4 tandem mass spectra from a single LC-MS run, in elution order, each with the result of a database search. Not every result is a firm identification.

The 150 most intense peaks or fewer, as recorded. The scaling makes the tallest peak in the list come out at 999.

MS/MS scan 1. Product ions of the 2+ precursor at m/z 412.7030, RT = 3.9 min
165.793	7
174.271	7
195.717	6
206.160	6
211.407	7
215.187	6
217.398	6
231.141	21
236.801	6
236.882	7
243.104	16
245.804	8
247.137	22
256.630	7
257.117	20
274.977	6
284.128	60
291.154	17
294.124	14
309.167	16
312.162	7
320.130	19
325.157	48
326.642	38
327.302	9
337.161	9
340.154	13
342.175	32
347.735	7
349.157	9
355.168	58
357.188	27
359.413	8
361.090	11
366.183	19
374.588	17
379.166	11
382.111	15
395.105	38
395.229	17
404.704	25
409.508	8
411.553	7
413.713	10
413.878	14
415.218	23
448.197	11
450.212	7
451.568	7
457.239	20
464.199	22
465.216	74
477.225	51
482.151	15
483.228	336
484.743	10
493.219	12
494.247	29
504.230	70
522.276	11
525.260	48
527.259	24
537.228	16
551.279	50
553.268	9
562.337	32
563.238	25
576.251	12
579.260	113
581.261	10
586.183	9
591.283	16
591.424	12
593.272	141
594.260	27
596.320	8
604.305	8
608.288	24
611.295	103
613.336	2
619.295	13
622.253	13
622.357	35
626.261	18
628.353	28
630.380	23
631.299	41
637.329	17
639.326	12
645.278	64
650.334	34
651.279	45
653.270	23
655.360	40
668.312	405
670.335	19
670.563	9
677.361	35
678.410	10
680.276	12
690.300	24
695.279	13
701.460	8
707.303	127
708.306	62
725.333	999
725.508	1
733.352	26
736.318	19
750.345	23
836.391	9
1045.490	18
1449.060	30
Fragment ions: 355.17 y4, 483.23 y6 +AG, 611.30 y7 +Q, 668.31 y8 +G, 725.33 y9 +G, 342.18 b4, 337.16 y4-H2O, 594.26 y7-NH3, 651.28 y8-NH3, 325.16 b4-NH3
Likeliest peptide: VGGQAGAHGA
Reliability: 0.99

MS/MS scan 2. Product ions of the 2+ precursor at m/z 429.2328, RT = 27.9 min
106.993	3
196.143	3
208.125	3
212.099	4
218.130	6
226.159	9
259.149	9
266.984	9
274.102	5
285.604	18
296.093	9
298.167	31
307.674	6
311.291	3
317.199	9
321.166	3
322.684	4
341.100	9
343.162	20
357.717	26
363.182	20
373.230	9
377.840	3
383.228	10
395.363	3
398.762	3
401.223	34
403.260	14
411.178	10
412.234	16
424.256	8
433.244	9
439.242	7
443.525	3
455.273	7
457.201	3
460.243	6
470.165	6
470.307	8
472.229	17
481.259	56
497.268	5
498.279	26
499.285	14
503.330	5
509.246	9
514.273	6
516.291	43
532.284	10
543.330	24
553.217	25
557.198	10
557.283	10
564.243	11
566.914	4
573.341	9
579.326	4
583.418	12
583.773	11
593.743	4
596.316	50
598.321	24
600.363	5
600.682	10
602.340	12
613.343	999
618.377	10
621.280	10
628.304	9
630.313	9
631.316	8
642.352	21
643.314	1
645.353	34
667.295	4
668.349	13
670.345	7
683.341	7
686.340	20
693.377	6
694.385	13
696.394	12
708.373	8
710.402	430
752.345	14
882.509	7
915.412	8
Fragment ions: 516.29 y5, 613.34 y6 +P, 710.40 y7 +P, 683.34 b7, 596.32 y6-NH3, 693.38 y7-NH3
Likeliest peptide: FPPAAQAR
Reliability: 0.50
Also possible: anything else (confidence 0.50)

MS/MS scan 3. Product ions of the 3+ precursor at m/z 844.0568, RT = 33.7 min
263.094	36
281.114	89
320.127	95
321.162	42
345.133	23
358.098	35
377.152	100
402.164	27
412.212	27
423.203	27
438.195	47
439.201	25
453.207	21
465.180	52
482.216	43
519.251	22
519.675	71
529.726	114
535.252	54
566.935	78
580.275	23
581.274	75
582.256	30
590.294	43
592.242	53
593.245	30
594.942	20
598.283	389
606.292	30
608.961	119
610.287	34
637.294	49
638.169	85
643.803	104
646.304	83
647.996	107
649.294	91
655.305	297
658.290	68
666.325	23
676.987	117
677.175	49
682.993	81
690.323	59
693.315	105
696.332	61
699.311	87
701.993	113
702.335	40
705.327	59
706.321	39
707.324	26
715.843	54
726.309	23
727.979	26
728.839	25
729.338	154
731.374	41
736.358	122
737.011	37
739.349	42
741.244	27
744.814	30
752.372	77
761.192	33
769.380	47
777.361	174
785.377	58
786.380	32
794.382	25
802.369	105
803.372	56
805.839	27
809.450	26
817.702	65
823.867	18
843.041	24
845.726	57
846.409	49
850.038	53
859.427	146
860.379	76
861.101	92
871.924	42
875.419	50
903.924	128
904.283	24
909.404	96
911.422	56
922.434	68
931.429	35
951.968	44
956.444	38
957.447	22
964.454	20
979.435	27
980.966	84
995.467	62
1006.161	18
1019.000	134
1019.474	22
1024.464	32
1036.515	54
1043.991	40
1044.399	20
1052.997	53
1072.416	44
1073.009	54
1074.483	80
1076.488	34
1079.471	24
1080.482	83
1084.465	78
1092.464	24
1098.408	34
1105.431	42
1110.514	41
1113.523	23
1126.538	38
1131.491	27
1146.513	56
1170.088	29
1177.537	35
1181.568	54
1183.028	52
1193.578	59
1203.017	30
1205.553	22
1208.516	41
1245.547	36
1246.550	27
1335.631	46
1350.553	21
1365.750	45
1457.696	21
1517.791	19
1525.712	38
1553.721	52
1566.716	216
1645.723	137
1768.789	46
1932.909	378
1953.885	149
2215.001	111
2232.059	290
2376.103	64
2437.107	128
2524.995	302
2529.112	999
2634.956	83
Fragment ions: 1932.91 y21, 1110.51 y24^2+ +GET, 2376.10 y25 +R, 598.28 b6, 655.31 b7 +G, 752.37 b8 +P, 412.21 b9^2+ +A, 1036.52 b11 +GR, 1335.63 b14 +P(+15.99)GE, 922.43 b20^2+, 1177.54 y13-H2O, 1073.01 y23-H2O^2+, 580.28 b6-H2O, 581.27 b6-NH3, 637.29 b7-H2O
Likeliest peptide: GPRGETGPAGRP(+15.99)GEAGP(+15.99)P(+15.99)GPP(+15.99)GP(+15.99)AGEK
Reliability: 0.15
Also possible: GPRGETGPAGRP(+15.99)GEAGPP(+15.99)GP(+15.99)P(+15.99)GP(+15.99)AGEK (confidence 0.15); anything else (confidence 0.70)

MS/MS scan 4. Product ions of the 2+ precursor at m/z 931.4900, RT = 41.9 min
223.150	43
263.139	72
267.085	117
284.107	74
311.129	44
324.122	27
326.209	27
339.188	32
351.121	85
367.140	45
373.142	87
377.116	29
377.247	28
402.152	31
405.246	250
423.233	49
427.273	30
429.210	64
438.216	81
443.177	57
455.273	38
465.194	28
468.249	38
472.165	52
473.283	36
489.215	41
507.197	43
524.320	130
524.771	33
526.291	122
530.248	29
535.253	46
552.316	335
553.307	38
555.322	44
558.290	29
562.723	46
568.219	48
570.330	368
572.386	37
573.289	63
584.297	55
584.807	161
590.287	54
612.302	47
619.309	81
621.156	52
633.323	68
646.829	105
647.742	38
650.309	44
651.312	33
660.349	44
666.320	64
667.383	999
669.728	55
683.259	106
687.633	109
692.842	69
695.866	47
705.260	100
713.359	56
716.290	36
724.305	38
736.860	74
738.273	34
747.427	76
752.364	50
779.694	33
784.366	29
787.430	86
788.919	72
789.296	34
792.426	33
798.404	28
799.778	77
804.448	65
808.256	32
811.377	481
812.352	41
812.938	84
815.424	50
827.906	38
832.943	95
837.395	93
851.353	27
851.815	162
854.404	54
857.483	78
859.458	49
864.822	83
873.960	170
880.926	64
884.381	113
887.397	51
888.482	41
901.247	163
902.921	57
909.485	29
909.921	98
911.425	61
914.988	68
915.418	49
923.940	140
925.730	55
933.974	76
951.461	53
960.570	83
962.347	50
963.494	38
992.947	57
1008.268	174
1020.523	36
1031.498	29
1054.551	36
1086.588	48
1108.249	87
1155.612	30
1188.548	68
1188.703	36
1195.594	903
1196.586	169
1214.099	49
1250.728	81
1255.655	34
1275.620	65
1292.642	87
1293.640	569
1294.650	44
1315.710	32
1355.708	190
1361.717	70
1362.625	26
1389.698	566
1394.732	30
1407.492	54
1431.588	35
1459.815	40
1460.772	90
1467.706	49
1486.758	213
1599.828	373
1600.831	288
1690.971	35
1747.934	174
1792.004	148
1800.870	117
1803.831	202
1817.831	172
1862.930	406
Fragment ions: 263.14 y2 +FP, 473.28 y4 +PI, 570.33 y5 +P, 667.38 y6 +P, 854.40 b8, 951.46 b9 +P, 1195.59 b11 +PF, 1292.64 b12 +P, 1389.70 b13 +P, 1486.76 b14 +P, 1599.83 b15 +I, 837.40 b8-NH3, 1031.50 b10-NH3, 1275.62 b12-NH3, 552.32 int PPPIF, 1600.83 b15 13C
Likeliest peptide: FPPPNFPGPPFPPPIFP
Reliability: 0.80
Also possible: anything else (confidence 0.20)

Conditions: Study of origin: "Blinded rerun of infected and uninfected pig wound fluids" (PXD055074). The sample derives from Sus scrofa domesticus. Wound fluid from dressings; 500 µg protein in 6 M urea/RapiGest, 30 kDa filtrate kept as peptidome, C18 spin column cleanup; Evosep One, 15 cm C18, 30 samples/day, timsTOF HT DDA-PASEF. Recorded for this sample: material: wound fluid from dressing; time: 24 hours post infection (day 1); extract: endogenous peptides (30 kDa filtrate). Cleaved with trypsin. The data come from timsTOF HT.